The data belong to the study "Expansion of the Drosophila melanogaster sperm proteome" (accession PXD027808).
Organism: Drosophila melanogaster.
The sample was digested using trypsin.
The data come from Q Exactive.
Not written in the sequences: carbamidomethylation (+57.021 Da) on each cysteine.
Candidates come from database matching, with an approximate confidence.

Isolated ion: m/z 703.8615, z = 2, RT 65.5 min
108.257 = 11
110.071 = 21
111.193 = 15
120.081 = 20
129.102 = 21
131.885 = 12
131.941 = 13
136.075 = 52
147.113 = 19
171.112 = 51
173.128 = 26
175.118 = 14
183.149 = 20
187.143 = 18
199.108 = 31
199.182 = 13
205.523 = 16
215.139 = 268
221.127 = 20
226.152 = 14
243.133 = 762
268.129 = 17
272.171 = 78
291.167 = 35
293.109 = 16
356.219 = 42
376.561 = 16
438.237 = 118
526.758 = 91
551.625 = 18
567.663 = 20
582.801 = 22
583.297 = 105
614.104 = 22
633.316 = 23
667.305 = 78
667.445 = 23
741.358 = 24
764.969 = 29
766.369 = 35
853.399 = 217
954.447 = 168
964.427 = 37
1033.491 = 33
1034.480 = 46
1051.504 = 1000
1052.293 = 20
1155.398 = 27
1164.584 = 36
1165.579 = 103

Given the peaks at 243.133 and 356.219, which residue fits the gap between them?
The residue matching the gap of 113.086 is leucine or isoleucine (L/I), residue mass 113.084.

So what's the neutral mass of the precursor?
1405.708 Da, calculated as (m/z − 1.00728) × 2.

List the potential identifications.
* IELPTSVNDFGSK [0.99]

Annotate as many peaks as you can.
immonium F = 120.08, y1-H2O = 129.10, y1 = 147.11, int(PT-CO) = 171.11, int(PT) = 199.11, a2 = 215.14, b2 = 243.13, y3 = 291.17, b3 = 356.22, y4 = 438.24, y11^2+ = 582.80, y6 = 667.31, y7 = 766.37, y8 = 853.40, y9 = 954.45, y10-H2O = 1033.49, y10-NH3 = 1034.48, y10 = 1051.50, y11 = 1164.58

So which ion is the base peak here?
The peak at m/z 1051.504 is assigned to y10, which represents the last 10 residues (PTSVNDFGSK), charge 1+.